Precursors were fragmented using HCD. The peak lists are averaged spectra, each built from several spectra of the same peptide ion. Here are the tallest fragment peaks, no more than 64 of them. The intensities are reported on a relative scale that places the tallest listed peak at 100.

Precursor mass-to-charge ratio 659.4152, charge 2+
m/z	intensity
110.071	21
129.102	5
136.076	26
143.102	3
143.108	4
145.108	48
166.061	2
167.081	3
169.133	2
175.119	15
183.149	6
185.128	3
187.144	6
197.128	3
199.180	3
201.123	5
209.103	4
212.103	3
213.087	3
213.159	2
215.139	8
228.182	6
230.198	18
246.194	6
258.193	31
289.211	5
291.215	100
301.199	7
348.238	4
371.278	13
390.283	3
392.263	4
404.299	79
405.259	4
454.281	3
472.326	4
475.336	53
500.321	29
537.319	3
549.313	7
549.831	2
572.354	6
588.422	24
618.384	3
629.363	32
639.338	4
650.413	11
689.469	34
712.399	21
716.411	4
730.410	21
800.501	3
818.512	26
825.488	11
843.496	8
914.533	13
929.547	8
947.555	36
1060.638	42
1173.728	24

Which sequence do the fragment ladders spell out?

Precursor neutral mass is 1316.816 Da (m/z 659.4152, charge state 2+).

y series, reading in from the C-terminus, initial value water plus a proton (19.018):
y1 291.215: +272.197 = K(+144.10)
y2 404.299: +113.084 = L/I
y3 475.336: +71.037 = A
y4 588.422: +113.086 = L/I
y5 689.469: +101.047 = T
y6 818.512: +129.043 = E
y7 947.555: +129.043 = E
y8 1060.638: +113.083 = L/I
Gap from the last y ion to MH+: 257.19 = L/I with the terminal +144.10

b-ion ladder, read starting at the N-terminus, from a single proton (1.007):
b1 258.193: +257.186 = L/I with the terminal +144.10
b2 371.278: +113.085 = L/I
b3 500.321: +129.043 = E
b4 629.363: +129.042 = E
b5 730.410: +101.047 = T
b6 843.496: +113.086 = L/I
b7 914.533: +71.037 = A
Delta (MH+ - H2O - last b): 385.28 = a gap consistent with K(+144.10) + L/I

It matches [iTRAQ4plex]-IIEETLALK[iTRAQ4plex], which is 1316.816 Da by calculation. These steps cannot tell L from I.

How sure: 0.99
Peak labels:
- cleaved tag, 145.108
- int(LA), 185.128
- int(TL-CO), 187.144
- int(TL-H2O), 197.128
- int(TL), 215.139
- a1, 230.198
- b1, 258.193
- y1, 291.215
- b2, 371.278
- y2, 404.299
- a3, 472.326
- y3, 475.336
- b3, 500.321
- y4, 588.422
- b4, 629.363
- precursor-H2O 2+, 650.413
- y5, 689.469
- b5-H2O, 712.399
- b5, 730.410
- y6-H2O, 800.501
- y6, 818.512
- b6-H2O, 825.488
- b6, 843.496
- b7, 914.533
- y7-H2O, 929.547
- y7, 947.555
- y8, 1060.638